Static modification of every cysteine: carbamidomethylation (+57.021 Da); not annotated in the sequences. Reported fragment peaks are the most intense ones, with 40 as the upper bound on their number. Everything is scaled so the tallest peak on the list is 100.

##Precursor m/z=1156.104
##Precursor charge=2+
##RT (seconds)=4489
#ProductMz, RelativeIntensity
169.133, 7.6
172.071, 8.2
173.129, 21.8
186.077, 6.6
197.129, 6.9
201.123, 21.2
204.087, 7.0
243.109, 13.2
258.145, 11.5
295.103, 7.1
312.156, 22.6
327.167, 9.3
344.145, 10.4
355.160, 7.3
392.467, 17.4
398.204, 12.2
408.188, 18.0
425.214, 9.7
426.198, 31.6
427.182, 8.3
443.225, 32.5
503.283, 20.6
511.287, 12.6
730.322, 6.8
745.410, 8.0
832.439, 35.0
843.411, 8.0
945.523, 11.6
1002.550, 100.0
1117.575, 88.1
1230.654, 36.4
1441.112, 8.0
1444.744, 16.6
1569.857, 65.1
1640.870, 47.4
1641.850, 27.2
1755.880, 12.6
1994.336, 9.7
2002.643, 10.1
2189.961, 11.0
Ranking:
  SLGNAIDPVDVIN(deam)GISLEDLQK	99%
Elemental formula: C100H167N25O37
Theoretical neutral mass: 2310.1955 Da
Share of listed intensity explained: 70%
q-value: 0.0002
Protein match: Valine--tRNA ligase (A0A3Q0KJL0)
Protein positions: 643-664
Precursor neutral mass: 2310.193 Da
Interpreted peaks:
169.13 PV-CO internal
172.07 GN internal
173.13 a2
197.13 PV internal
201.12 b2
243.11 GNA internal
258.15 b3
312.16 DPV internal
355.16 b4-NH3
425.21 b5-H2O
426.20 b5-NH3
427.18 DPVD internal
443.23 b5
503.28 y4
745.41 y6
832.44 y7
945.52 y8
1002.55 y9
1117.58 y10
1230.65 y11
1444.74 y13
1640.87 y15
1755.88 y16

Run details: organism=Schistosoma mansoni. Sample details: material: esophageal fragment; time: adult, 45 days after mouse infection. For digestion, trypsin was used.